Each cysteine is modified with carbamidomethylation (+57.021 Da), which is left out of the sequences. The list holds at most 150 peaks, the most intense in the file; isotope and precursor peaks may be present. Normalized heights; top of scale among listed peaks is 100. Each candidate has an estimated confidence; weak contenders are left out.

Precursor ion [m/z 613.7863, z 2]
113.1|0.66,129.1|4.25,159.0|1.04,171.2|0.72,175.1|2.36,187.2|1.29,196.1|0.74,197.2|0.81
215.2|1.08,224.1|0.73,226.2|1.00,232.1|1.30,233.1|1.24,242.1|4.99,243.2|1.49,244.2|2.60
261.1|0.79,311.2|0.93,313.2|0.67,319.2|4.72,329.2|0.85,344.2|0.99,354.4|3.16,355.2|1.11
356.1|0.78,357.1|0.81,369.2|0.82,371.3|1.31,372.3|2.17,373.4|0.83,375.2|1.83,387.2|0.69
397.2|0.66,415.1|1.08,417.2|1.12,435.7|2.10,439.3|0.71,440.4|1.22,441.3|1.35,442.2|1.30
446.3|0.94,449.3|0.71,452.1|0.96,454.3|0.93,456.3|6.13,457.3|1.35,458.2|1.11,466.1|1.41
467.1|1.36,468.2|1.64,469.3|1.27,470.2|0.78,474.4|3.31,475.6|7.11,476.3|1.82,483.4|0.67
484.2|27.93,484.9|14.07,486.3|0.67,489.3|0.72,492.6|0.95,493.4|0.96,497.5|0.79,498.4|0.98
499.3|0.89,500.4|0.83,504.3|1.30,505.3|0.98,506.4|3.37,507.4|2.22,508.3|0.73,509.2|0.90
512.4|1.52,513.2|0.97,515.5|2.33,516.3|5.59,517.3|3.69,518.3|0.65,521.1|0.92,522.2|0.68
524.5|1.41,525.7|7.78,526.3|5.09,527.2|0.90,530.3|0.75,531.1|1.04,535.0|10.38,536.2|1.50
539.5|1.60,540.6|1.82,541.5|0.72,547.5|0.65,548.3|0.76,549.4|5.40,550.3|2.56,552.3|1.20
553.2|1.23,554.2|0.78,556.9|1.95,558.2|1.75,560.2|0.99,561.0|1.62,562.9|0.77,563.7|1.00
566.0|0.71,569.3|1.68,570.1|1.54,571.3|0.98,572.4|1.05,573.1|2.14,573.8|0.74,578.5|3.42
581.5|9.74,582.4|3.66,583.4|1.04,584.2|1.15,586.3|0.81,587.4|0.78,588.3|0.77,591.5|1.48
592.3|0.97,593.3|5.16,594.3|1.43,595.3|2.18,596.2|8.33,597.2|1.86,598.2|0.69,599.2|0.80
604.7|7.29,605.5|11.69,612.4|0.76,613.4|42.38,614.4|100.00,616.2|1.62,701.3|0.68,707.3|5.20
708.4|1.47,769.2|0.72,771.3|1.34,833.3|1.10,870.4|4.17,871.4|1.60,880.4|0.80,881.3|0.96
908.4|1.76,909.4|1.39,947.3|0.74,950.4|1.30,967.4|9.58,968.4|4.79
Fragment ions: 484.2 -> y8++, 535.0 -> y9++, 967.4 -> y8, 604.7 -> precursor-H2O++, 456.3 -> y4, 707.3 -> y6, 593.3 -> y5, 242.1 -> b3-H2O, 968.4 -> y8 iso1, 319.2 -> y3, 870.4 -> y7, 578.5 -> y10++, 354.4 -> y6++, 244.2 -> y2-H2O, 175.1 -> y1, 908.4 -> b8, 616.2 -> b6-H2O, 871.4 -> y7 iso1, 708.4 -> y6 iso1, 594.3 -> y5 iso1, 457.3 -> y4 iso1, 771.3 -> b7, 232.1 -> a3, 159.0 -> b2, 329.2 -> a4, 357.1 -> b4
Best candidate: ASTPYNHHGSR (almost certain)
Cleavages seen: 9 of 10 | Source protein: Cleavage and polyadenylation specificity factor subunit 7 (Cpsf7, Q8BTV2) | Protein positions: 313-323 | Residues the ladder does not order: G9-S10

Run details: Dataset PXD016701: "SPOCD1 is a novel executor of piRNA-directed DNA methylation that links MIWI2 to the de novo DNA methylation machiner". In terms of species, the sample is from Mus musculus. The study asks how the piRNA-guided protein MIWI2 directs de novo DNA methylation of young transposable elements in male foetal germ cells. Anti-HA affinity purifications from foetal testes of mice carrying HA-tagged SPOCD1 were compared with the same purification from wild-type testes to find SPOCD1-associated proteins, with lysates treated with benzonase. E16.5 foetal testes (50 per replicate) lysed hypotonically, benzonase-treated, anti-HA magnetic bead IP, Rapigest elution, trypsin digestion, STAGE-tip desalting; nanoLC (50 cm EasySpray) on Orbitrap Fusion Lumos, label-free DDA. The sample: material: foetal testis; time: embryonic day 16.5; genotype: wild type; treatment: benzonase; extract: anti-HA immunoprecipitation. The enzyme used for digestion was trypsin. MS/MS on Orbitrap Fusion Lumos, fragmentation by HCD. Fragment tolerance: 0.5 m/z.